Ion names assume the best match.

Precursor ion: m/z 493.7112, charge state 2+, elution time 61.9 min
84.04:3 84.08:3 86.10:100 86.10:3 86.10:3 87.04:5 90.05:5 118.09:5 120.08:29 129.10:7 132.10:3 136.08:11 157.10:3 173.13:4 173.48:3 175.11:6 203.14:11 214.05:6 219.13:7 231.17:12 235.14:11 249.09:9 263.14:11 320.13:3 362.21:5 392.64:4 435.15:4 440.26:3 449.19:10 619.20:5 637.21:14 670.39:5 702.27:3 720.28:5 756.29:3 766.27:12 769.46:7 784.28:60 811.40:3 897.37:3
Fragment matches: y1 90.05 | y2 203.14 | b2 249.09 | b3 320.13 | b4 435.15 | b6 637.21 | b7 784.28 | b8 897.37 | b6-H2O 619.20 | b7-CH4SO 720.28 | b7-H2O 766.27 | a7 756.29 | imm. L/I 86.10 | imm. F 120.08
Peptide candidates:
- TM(+15.99)ADSDFLA, 0.99
Molecular formula: C41H63N9O17S; Calculated mass: 985.4063 Da; Precursor mass error: +1.6 ppm; Explained intensity: 65%; Bonds covered: 6 of 8; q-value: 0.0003; Protein: Sterol carrier protein 2 (SCP2, P22307); Observed mass: 985.408 Da; Order not fixed by the main ion series: T1-M2, S5-D6

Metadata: Organism of origin: Homo sapiens. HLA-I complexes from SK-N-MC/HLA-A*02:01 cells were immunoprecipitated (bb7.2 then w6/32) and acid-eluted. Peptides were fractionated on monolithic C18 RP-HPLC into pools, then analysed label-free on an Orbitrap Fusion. Recorded for this sample: run type: fraction series; strain: SK-N-MC expressing HLA-A*02:01; material: cells; health: Ewing sarcoma; treatment: interferon gamma; dose: 100 IU/mL; time: 24 h; extract: HLA class I peptides (bb7.2 immunoprecipitation); fraction: 9. Take into account that no protease digestion was applied to these peptides. Instrument: Orbitrap Fusion; fragmentation: HCD.